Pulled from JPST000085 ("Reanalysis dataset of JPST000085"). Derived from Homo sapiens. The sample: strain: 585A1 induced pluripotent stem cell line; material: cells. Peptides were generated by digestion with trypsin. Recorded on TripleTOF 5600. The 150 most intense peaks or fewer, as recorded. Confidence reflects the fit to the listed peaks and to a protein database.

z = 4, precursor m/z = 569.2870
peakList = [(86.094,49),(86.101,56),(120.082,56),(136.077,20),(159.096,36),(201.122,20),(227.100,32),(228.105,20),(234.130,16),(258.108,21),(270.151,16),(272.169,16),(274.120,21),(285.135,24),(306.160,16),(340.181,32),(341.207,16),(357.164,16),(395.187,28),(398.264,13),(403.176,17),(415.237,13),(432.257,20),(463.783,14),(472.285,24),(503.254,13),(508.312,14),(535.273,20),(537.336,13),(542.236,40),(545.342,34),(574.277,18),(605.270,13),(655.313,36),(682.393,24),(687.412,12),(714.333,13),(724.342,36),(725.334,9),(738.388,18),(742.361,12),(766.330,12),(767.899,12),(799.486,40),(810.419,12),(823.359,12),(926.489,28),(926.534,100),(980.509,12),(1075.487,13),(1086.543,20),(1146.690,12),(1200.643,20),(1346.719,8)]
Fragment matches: {"86.094": "Imm-L/I", "120.082": "Imm-F", "201.122": "internal-IS", "258.108": "internal-QE", "274.120": "internal-SW", "285.135": "b2+", "395.187": "b3-H2O+", "415.237": "y7++", "432.257": "y4+", "535.273": "y9-NH3++", "542.236": "b4+", "545.342": "y5+", "655.313": "b5+", "682.393": "y6+", "714.333": "b11-H2O++", "724.342": "b6-H2O+", "725.334": "b6-NH3+", "742.361": "b6+", "810.419": "y13++", "926.534": "y8+", "1075.487": "b8+", "1086.543": "y9+", "1346.719": "y11+"}
Top candidate: HFQEISWFLC[Carbamidomethyl]PFHLSVAR (confident, 99%)
Modified residues: carbamidomethylation on C10; Calculated mass: 2273.1204 Da; Protein's organism: Homo sapiens; Precursor neutral mass: 2273.119 Da; Order taken from the database: H1-F2, Q3-E4, S15-R18